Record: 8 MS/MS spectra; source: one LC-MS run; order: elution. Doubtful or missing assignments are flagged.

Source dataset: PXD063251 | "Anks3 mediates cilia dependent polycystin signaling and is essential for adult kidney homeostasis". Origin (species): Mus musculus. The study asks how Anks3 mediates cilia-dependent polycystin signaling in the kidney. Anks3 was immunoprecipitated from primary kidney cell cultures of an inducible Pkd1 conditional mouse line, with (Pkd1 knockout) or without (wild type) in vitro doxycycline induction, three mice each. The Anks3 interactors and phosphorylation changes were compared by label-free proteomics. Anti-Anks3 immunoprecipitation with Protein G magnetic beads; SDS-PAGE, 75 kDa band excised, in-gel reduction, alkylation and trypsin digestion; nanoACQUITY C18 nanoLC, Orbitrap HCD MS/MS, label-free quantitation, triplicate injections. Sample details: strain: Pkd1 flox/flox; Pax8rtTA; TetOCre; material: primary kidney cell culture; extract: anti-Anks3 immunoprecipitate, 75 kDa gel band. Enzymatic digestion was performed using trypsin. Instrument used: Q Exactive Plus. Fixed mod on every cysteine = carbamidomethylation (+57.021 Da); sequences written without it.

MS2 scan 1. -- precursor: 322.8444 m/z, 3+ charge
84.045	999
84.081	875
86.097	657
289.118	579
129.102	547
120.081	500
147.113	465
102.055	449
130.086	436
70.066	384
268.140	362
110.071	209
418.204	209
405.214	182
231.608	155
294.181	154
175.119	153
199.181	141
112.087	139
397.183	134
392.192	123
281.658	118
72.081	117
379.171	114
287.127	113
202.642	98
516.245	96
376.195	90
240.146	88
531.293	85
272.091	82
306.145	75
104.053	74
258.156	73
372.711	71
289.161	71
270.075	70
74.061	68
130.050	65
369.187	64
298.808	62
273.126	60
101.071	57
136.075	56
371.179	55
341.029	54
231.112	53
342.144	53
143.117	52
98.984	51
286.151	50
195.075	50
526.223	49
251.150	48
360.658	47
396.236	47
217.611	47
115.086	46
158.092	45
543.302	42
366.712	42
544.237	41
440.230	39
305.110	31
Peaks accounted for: y1 +K at 147.113, y1^2+ at 74.061, y1-H2O at 129.102, y1-NH3 at 130.086, b4-H2O at 543.302, immonium E-H2O at 84.045, immonium K-NH3 at 84.081, immonium Q at 101.071, immonium E at 102.055, immonium M at 104.053, immonium R-NH3 at 112.087, immonium F at 120.081
Interpretation: RKFEQMK [outside chance]
Measured neutral mass: 965.511 Da

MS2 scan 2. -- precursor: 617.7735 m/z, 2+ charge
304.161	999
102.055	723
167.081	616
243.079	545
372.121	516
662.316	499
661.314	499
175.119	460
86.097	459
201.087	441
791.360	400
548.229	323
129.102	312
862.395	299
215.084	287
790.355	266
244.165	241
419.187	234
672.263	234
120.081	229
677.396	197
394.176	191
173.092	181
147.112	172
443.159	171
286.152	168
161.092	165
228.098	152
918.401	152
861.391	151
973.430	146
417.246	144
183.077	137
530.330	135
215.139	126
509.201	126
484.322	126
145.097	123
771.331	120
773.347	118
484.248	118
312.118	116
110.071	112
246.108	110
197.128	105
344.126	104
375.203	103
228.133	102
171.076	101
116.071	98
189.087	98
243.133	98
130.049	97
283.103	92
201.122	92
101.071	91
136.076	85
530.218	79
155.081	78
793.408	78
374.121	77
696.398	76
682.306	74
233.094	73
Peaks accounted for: y1 +K at 147.112, y3 +CS at 394.176, y4 +D at 509.201, y5 +Y at 672.263, y6 +V at 771.331, y7 +F at 918.401, b2 +TS at 189.087, b3 +G at 246.108, y1-H2O at 129.102, b2-H2O at 171.076, b3-H2O at 228.098, a2 at 161.092, immonium F at 120.081, immonium Y at 136.076
Interpretation: TSGAFVYDCSK [probable]
Modified residues: only the fixed ones | Molecular formula: C53H79N13O19S | Theoretical neutral mass: 1233.5336 Da | Cleavages seen: 8 of 10 | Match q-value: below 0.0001 | Protein: Forkhead box protein C1 (Foxc1, Q61572) | Measured neutral mass: 1233.532 Da

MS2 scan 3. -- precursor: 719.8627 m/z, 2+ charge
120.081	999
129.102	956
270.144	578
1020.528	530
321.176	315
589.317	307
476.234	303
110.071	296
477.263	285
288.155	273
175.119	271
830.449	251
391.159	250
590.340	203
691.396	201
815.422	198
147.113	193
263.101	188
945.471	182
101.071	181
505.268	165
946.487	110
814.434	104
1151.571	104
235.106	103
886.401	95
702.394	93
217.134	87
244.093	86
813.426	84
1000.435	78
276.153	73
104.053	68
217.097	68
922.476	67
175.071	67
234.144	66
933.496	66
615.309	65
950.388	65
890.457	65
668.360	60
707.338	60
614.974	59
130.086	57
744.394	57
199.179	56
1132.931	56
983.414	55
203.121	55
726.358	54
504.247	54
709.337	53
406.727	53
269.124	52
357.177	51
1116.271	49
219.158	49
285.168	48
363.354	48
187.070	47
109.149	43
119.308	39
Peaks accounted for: y1 +K at 147.113, y2 +S at 234.144, y3 +S at 321.176, y5 +GV at 477.263, y6 +L at 590.340, y7 +T at 691.396, y9 +NQ at 933.496, y10 +S at 1020.528, y11 +M at 1151.571, b2 +SS at 175.071, b3 +L at 288.155, y1-H2O at 129.102, y1-NH3 at 130.086, b3-H2O at 270.144, immonium Q at 101.071, immonium M at 104.053
Interpretation: SSLMSNQTLGVSSK [secure]
Modified residues: none | Molecular formula: C58H103N17O23S | Theoretical neutral mass: 1437.7133 Da | Cleavages seen: 10 of 13 | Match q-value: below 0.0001 | Protein: Centrosomal protein of 68 kDa (Cep68, Q8C0D9) | Measured neutral mass: 1437.711 Da

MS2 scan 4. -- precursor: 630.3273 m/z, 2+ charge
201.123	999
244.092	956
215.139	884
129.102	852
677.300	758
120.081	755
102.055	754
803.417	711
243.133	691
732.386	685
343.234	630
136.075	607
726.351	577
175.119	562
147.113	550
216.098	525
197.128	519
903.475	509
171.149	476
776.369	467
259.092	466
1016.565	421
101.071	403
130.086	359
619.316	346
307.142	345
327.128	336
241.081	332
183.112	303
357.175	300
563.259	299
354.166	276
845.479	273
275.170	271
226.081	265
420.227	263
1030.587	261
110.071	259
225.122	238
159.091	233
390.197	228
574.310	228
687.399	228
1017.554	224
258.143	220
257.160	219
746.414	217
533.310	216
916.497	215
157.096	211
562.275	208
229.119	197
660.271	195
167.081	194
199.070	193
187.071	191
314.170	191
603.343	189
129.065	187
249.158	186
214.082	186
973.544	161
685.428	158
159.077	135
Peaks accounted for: y1 +K at 147.113, y2 +Q at 275.170, y3 +D at 390.197, y5 +AL at 574.310, y6 +I at 687.399, y8 +SE at 903.475, y9 +I at 1016.565, b2 +NE at 244.092, b3 +I at 357.175, y1-H2O at 129.102, y1-NH3 at 130.086, y2-H2O at 257.160, y2-NH3 at 258.143, b2-H2O at 226.081, a2 at 216.098, internal-EIA at 314.170, immonium Q at 101.071, immonium E at 102.055
Interpretation: NEISEIALDQK [secure]
Modified residues: none | Molecular formula: C53H90N14O21 | Theoretical neutral mass: 1258.6405 Da | Cleavages seen: 7 of 10 | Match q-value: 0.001 | Protein: Intraflagellar transport protein 80 homolog (Ift80, Q8K057) | Measured neutral mass: 1258.640 Da

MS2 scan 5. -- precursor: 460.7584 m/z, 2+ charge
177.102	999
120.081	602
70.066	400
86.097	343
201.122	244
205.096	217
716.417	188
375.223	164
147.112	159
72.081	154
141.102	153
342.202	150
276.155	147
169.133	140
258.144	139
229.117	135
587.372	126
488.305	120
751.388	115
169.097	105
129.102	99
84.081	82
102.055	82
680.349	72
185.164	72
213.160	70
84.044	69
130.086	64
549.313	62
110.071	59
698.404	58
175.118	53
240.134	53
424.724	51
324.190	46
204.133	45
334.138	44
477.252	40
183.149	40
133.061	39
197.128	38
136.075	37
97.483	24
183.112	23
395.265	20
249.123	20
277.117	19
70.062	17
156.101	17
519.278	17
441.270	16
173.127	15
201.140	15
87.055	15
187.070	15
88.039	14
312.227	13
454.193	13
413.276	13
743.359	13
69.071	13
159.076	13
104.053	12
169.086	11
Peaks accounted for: y1 +K at 147.112, y2 +E at 276.155, y3 +V at 375.223, y4 +L at 488.305, y5 +V at 587.372, y6 +E at 716.417, b2 +GF at 205.096, b3 +E at 334.138, y1-H2O at 129.102, y1-NH3 at 130.086, y2-H2O at 258.144, y6-H2O at 698.404, a2 at 177.102, internal-VL-CO at 185.164, internal-EV-CO at 201.122, internal-VL at 213.160, internal-EV at 229.117, internal-FE-CO at 249.123, internal-FE at 277.117, internal-VLV at 312.227, internal-EVL-H2O at 324.190, internal-EVL at 342.202, internal-EVLV at 441.270, immonium V at 72.081, immonium E-H2O at 84.044, immonium K-NH3 at 84.081, immonium L/I at 86.097, immonium E at 102.055, immonium F at 120.081
Interpretation: GFEVLVEK [secure]
Modified residues: none | Molecular formula: C43H69N9O13 | Theoretical neutral mass: 919.5015 Da | Cleavages seen: 6 of 7 | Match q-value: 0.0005 | Measured neutral mass: 919.502 Da

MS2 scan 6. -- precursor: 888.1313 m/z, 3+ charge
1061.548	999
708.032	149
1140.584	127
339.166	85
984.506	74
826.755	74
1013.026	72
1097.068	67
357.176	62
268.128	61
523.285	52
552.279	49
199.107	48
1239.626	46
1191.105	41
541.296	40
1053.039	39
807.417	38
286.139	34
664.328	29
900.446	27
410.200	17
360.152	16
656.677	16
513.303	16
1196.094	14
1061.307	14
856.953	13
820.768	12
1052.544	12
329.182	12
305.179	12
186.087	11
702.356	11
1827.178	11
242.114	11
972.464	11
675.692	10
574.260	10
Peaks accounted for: y16^2+ at 807.417, y17^2+ +V at 856.953, y20^2+ +PAS at 984.506, y21^2+ +G at 1013.026, y22^2+ +P at 1061.548, y23^2+ +A at 1097.068, y24^2+ +S at 1140.584, y25^2+ +T at 1191.105, y26^2+ +P at 1239.626, y26^3+ at 826.755, b6 at 541.296, y6-NH3^2+ at 329.182, y22-H2O^2+ at 1052.544, y22-NH3^2+ at 1053.039, b6-H2O at 523.285, a6 at 513.303, internal-PT at 199.107, internal-SGP at 242.114, internal-PTS-H2O at 268.128, internal-PTS at 286.139, internal-APTS at 357.176, internal-PGPAS at 410.200
Interpretation: LAPTSAPGPASVASSASGPERPSEAVLR [probable]
Modified residues: none | Molecular formula: C113H188N34O40 | Theoretical neutral mass: 2661.3722 Da | Cleavages seen: 9 of 27 | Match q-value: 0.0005 | Protein: A-kinase anchoring protein 17A (Akap17a, A0AAA9WW07) | Measured neutral mass: 2661.372 Da

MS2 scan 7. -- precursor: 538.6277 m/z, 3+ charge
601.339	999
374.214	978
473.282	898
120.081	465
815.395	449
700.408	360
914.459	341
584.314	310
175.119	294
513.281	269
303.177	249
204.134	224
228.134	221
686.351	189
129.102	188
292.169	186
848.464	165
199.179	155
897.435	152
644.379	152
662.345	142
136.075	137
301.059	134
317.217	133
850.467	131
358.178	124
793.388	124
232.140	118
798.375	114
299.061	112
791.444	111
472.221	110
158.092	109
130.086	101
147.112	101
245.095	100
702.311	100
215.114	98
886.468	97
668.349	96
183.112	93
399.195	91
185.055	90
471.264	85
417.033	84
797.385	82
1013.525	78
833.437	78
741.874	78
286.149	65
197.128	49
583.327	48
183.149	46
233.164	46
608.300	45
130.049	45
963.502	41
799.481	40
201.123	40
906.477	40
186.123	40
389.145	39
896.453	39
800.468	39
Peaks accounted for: y1 +R at 175.119, y2 +G at 232.140, y3 +A at 303.177, y4 +A at 374.214, y5 +V at 473.282, y6 +Q at 601.339, y7 +V at 700.408, y8 +V at 799.481, b3 +LPM[+15.9949] at 358.178, b4 +L at 471.264, b6 +NT at 686.351, b7 +E at 815.395, b8 +V at 914.459, b9 +V at 1013.525, y1-NH3 at 158.092, y2-NH3 at 215.114, y3-NH3 at 286.149, y6-NH3 at 584.314, b6-H2O at 668.349, b7-H2O at 797.385, b7-NH3 at 798.375, b8-CH4SO at 850.467, b8-H2O at 896.453, b8-NH3 at 897.435, a2 at 183.149, a8 at 886.468, internal-LN at 228.134, internal-PM[+15.9949] at 245.095, internal-PM[+15.9949]LN at 472.221, internal-PM[+15.9949]LNTE at 702.311
Interpretation: LPM[+15.9949]LNTEVVQVAAGR [secure]
Modified residues: oxidation on M3 | Molecular formula: C69H120N20O22S | Theoretical neutral mass: 1612.8607 Da | Cleavages seen: 11 of 14 | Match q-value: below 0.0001 | Protein: Serine/threonine-protein kinase Nek8 (Nek8, Q91ZR4) | Measured neutral mass: 1612.861 Da

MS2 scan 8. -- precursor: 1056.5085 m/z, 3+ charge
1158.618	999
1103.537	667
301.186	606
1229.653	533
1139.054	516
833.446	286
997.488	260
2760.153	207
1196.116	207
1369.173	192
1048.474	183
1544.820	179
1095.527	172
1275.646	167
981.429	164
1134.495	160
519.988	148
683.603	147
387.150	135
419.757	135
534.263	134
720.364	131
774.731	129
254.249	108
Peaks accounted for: y6 at 534.263, y8 +SV at 720.364, y9 +L at 833.446, y12 +PLD at 1158.618, y13 +A at 1229.653, y16 +SDL at 1544.820, y20^2+ at 997.488, y22^2+ +PD at 1103.537, y23^2+ +A at 1139.054
Interpretation: GESGTSTASLAPDSPQHSDLAPLDLSVGGASSR [probable]
Modified residues: none | Molecular formula: C130H211N39O53 | Theoretical neutral mass: 3166.5014 Da | Cleavages seen: 9 of 32 | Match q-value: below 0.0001 | Protein: Coiled-coil domain-containing protein 9B (Ccdc9b, A3KGF9) | Measured neutral mass: 3166.504 Da